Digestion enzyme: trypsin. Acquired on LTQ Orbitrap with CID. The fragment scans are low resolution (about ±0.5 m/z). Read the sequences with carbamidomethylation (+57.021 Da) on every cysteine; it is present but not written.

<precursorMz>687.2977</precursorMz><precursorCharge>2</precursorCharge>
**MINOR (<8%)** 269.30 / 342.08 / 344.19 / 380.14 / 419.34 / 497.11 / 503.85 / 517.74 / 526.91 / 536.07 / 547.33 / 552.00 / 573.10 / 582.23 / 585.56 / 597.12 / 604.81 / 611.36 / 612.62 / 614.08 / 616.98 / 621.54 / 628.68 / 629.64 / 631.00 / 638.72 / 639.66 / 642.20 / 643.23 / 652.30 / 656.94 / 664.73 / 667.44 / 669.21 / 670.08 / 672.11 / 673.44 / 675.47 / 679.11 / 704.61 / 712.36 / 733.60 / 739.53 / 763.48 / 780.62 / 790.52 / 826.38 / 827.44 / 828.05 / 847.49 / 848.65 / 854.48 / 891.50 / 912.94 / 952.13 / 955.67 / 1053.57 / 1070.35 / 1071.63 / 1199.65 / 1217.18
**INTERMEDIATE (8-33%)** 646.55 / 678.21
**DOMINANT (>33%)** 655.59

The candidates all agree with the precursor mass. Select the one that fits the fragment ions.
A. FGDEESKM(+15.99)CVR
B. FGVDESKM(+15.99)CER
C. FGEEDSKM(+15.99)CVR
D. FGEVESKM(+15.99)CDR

Answer: B (FGVDESKM(+15.99)CER).

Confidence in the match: very strong, 99%
Ions assigned:
611.36,y4
739.53,y5
826.38,y6
419.34,b4
763.48,b7
1199.65,b10
678.21,prec-H2O++
827.44,y6 M+1